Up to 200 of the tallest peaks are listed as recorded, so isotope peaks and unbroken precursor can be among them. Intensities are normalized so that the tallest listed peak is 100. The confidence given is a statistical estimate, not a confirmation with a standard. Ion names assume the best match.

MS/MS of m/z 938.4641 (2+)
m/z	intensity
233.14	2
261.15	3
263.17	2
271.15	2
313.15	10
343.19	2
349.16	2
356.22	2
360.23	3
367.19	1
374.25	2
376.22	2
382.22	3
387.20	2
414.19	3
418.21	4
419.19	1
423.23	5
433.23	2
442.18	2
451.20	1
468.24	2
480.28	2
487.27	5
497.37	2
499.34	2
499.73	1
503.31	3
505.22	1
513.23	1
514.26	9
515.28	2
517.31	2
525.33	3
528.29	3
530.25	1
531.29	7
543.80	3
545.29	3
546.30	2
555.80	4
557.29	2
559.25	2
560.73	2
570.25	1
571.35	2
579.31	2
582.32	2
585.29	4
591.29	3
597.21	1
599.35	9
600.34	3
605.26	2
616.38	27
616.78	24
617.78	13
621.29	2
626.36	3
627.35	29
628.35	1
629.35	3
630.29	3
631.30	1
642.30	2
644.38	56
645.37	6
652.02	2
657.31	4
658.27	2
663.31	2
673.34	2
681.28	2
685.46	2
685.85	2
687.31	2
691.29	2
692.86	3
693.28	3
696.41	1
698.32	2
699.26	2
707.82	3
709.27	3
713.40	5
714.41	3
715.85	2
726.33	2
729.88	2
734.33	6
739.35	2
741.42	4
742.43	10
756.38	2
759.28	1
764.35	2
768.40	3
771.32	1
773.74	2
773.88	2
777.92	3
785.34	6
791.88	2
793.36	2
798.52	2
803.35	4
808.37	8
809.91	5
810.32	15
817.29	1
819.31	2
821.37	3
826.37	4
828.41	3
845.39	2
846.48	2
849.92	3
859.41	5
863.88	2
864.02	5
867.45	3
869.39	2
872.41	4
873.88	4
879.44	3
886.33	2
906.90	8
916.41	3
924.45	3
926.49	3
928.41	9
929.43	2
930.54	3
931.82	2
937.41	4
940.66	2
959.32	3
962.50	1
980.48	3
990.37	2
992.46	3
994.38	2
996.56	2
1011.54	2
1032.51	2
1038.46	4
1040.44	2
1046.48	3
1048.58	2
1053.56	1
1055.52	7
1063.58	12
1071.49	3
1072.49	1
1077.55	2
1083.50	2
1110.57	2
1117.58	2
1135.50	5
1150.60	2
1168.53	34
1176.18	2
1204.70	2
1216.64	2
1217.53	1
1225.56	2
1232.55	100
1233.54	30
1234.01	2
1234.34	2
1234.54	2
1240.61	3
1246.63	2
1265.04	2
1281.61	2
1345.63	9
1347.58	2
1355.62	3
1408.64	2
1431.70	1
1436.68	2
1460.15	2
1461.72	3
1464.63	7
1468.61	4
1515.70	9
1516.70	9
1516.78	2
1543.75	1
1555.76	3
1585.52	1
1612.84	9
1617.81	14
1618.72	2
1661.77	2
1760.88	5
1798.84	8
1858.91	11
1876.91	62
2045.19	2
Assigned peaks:
451.20 → y(3)
709.27 → y(5)
810.32 → y(6)
1038.46 → y(8)
1135.50 → y(9)
1232.55 → y(10)
616.78 → y(10)^2
1345.63 → y(11)
808.37 → y(14)^2
360.23 → b(3)
531.29 → b(5)
644.38 → b(6)
741.42 → b(7)
387.20 → y(3)-64
1071.49 → y(9)-64
559.25 → y(9)-18^2
514.26 → b(5)-17
626.36 → b(6)-18
627.35 → b(6)-17
1048.58 → b(10)-18
1150.60 → b(11)-17
616.38 → a(6)
628.35 → b(6)-17 isotope
645.37 → b(6) isotope
1072.49 → y(9)-64 isotope
1233.54 → y(10) isotope
1234.54 → y(10) 2nd isotope
Peptide candidates:
* LFVGNLPPDITEEEM[Oxidation]R (90%)
Mods: oxidation on M15 | Molecular formula: C82H130N20O28S | Share of listed intensity explained: 37% | Cleavages seen: 9 of 15 | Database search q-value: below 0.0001 | Order not fixed by the main ion series: L1-F2, G4-N5, D9-I10, E14-R16

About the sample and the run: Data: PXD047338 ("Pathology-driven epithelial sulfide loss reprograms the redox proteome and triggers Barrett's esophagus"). Taxon: Homo sapiens. Recorded for this sample: material: esophageal biopsy. Digestion enzyme: trypsin. Instrument | timsTOF Pro 2.